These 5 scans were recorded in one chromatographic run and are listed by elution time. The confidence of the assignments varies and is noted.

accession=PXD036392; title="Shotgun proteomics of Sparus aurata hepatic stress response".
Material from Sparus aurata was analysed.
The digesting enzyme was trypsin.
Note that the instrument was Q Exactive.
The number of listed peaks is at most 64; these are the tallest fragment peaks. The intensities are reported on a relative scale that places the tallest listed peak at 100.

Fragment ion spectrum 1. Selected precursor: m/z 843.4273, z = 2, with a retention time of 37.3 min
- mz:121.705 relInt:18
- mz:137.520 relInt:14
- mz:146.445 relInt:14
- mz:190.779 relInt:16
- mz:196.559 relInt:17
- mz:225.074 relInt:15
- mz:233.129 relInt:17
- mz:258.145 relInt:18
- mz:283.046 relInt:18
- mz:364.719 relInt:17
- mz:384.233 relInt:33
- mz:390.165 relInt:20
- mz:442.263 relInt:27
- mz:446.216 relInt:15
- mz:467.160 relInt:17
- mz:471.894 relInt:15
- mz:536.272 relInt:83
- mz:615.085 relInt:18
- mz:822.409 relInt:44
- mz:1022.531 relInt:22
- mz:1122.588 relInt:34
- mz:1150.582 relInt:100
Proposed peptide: INRPPEDSIQPYEK
Match probability: 0.90
Other contenders: none close
Assignments: b10 1150.582, y4 536.272, b7 822.409, a10 1122.588, b3 384.233, b9 1022.531, internal-PYE 390.165, y2-H2O 258.145, b8-H2O²⁺ 446.216

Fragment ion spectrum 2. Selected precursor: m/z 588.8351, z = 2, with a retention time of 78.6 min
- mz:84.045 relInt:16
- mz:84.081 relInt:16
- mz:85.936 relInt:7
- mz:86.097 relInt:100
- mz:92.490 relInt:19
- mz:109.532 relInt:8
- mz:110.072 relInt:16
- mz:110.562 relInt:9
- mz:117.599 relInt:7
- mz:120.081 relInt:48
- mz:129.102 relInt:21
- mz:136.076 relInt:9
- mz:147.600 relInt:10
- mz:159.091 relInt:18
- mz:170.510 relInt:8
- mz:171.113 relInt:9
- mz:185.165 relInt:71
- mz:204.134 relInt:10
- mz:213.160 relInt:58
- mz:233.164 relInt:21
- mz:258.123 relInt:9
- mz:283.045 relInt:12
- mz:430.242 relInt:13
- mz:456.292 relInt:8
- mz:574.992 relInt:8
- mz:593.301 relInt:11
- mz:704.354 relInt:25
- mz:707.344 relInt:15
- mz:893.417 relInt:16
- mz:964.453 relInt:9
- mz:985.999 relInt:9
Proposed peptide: LVFLGEQSVGK
Match probability: 0.60
Other contenders: none close
Assignments: immonium L/I 86.097, a2 185.165, b2 213.160, immonium F 120.081, y7 704.354, y1-H2O 129.102, immonium K-NH3 84.081, immonium E-H2O 84.045, y2 204.134, internal-LG 171.113

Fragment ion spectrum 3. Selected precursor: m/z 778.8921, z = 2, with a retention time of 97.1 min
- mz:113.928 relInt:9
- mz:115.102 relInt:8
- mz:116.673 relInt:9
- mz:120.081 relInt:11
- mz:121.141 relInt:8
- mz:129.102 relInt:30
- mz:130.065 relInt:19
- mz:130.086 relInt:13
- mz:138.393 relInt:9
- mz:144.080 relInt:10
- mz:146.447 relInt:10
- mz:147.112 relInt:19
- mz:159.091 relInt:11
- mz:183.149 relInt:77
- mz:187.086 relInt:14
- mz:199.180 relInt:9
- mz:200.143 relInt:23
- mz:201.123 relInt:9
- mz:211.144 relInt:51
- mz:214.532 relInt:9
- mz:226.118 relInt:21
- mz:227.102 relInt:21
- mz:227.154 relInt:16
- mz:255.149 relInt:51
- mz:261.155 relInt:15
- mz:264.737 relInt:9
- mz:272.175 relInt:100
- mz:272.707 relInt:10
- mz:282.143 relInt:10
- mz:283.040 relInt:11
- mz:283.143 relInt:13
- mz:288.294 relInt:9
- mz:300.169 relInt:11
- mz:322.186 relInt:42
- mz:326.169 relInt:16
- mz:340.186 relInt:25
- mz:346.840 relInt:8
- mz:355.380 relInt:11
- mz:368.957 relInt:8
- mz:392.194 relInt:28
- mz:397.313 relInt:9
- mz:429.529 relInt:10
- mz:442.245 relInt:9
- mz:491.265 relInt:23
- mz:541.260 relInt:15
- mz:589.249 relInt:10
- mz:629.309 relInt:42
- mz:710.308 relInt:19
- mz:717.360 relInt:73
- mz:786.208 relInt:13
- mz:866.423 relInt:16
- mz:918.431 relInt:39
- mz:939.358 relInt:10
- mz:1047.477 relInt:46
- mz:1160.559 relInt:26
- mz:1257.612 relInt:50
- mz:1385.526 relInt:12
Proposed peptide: WLPLESNPEVMNK
Match probability: 0.99
Other contenders: none close
Assignments: a2 272.175, internal-LP-CO 183.149, y6 717.360, internal-LP 211.144, y11 1257.612, y9 1047.477, y11²⁺ 629.309, y8 918.431, y1-H2O 129.102, y3 392.194, y10 1160.559, internal-PLE 340.186, y4 491.265, internal-PE 227.102, y1 147.112, internal-PEV 326.169, y2 261.155, internal-PLESN 541.260, y1-NH3 130.086, b2 300.169, immonium W 159.091

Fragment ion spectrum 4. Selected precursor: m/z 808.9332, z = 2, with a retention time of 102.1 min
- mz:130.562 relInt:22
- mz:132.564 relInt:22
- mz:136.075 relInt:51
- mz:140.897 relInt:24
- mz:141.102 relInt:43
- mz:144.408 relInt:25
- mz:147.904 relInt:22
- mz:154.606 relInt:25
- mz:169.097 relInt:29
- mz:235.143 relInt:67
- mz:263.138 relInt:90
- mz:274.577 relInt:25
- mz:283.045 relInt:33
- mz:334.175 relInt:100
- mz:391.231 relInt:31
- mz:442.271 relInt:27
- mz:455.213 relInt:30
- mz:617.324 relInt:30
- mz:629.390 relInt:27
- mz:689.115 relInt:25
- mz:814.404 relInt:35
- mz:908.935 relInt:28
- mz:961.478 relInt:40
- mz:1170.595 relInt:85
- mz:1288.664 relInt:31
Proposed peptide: VYALPEDLVEVNQK
Match probability: 0.65
Other contenders: none close
Assignments: b3 334.175, b2 263.138, y10 1170.595, a2 235.143, immonium Y 136.075, y5 617.324, internal-LPED 455.213

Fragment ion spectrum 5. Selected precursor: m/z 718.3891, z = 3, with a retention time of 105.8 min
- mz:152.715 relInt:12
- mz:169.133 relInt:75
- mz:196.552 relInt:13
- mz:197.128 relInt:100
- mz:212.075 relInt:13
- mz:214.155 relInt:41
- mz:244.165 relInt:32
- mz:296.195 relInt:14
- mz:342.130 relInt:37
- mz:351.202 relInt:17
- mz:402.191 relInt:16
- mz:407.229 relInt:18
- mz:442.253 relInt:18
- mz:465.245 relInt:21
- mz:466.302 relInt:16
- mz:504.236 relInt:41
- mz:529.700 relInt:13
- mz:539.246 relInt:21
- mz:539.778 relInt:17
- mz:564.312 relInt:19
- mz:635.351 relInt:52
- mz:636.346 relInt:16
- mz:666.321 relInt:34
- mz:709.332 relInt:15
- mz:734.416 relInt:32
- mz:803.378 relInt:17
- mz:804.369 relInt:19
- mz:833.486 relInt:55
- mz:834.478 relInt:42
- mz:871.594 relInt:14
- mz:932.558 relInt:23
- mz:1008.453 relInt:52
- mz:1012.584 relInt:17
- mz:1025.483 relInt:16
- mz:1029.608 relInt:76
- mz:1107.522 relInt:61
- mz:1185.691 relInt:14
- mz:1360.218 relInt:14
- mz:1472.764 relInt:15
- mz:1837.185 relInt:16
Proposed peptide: QIENAQHFGVPVVVAVNGFK
Match probability: 0.99
Other contenders: none close
Assignments: internal-VP 197.128, y10 1029.608, internal-VP-CO 169.133, b10-NH3 1107.522, y8 833.486, y6 635.351, b9-NH3 1008.453, a2 214.155, b9-H2O²⁺ 504.236, b6-H2O 666.321, y7 734.416, y9 932.558, y4 465.245, b5-NH3 539.246, y5 564.312, b7-NH3 804.369, b7-H2O 803.378, y3 351.202, y10-NH3 1012.584, b9 1025.483, b7-H2O²⁺ 402.191, internal-PVVVA 466.302, internal-VPV 296.195, y12 1185.691